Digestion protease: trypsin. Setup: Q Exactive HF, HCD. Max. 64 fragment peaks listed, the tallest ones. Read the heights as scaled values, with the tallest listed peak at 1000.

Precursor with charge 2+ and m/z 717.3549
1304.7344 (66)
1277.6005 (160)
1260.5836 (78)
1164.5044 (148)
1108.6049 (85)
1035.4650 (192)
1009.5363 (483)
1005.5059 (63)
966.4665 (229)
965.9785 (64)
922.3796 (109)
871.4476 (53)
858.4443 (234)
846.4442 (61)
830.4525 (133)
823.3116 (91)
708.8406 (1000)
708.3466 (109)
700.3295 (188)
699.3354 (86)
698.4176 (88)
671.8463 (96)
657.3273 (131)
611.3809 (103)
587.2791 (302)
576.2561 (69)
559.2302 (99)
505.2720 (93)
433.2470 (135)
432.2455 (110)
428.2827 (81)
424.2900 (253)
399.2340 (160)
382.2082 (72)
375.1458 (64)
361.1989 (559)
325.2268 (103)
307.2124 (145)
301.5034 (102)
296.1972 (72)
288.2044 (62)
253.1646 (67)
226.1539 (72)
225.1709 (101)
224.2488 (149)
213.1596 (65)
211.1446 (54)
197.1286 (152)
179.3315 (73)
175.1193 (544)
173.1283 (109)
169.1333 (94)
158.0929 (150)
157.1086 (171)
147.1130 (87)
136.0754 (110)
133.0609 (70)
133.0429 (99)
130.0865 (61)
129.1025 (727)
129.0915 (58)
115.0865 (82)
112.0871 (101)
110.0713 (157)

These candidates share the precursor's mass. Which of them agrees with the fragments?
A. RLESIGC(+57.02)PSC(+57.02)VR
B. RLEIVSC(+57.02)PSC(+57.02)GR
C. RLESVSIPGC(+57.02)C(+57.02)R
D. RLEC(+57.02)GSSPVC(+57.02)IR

It is B, RLEIVSC(+57.02)PSC(+57.02)GR. The b and y ion matches total 5 for A, 11 for B, 5 for C and 6 for D.

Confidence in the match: very high
Peak annotations:
  175.12 y(1)
  576.26 y(5)
  823.31 y(7)
  922.38 y(8)
  1035.47 y(9)
  1164.50 y(10)
  1277.60 y(11)
  399.23 b(3)
  611.38 b(5)
  698.42 b(6)
  858.44 b(7)
  157.11 y(1)-H2O
  158.09 y(1)-NH3
  375.15 y(3)-NH3
  559.23 y(5)-NH3
  1260.58 y(11)-NH3
  253.16 b(2)-NH3
  382.21 b(3)-NH3
  830.45 a(7)
  708.35 precursor-H2O++
  708.84 precursor-NH3++
  112.09 R-NH3 immonium
  133.04 C(cam) immonium